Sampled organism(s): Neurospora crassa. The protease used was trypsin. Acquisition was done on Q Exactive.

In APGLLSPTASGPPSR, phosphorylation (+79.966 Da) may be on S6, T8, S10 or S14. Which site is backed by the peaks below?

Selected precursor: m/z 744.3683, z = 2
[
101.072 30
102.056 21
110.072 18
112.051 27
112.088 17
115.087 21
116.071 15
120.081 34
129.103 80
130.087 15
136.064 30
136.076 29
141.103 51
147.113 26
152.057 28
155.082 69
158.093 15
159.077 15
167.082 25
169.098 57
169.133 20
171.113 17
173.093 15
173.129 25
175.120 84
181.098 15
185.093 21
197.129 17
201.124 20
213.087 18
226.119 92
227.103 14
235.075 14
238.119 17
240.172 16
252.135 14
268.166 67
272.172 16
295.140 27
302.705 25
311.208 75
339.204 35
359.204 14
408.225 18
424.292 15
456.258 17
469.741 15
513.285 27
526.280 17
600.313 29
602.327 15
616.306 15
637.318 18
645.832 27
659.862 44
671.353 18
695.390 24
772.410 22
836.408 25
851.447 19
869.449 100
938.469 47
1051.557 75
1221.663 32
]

Localized to S6: APGLLS[Phospho]PTASGPPSR. What is seen for y(8) at 772.410 and y(9) at 869.449 fits S6 and does not fit T8. S6 fits y(6) at 600.313, y(8) at 772.410 and y(9) at 869.449; the alternative, S10, fails to. The ions y(5) at 513.285, y(6) at 600.313 and y(9) at 869.449 fit S6 and not S14.

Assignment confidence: very strong, 99%
Fragment ions: 869.449 [y(9)], 226.119 [b(3)], 175.120 [y(1)], 311.208 [a(4)], 1051.557 [y(11)-H3PO4], 155.082 [internal PG], 268.166 [internal PGL], 169.098 [b(2)], 141.103 [a(2)], 938.469 [y(10)-H3PO4], 659.862 [y(14)-H3PO4++], 339.204 [b(4)], 1221.663 [y(13)-H3PO4], 600.313 [y(6)], 513.285 [y(5)], 167.082 [internal PS-H2O], 695.390 [prec-H3PO4++], 772.410 [y(8)], 185.093 [internal PS], 851.447 [y(9)-H2O], 671.353 [y(7)], 526.280 [y(11)-H3PO4++], 456.258 [y(4)], 112.088 [imm R-NH3], 171.113 [internal GL], 469.741 [y(10)-H3PO4++], 173.093 [internal TA], 159.077 [internal AS], 158.093 [y(1)-NH3], 359.204 [y(3)], 252.135 [internal GPP]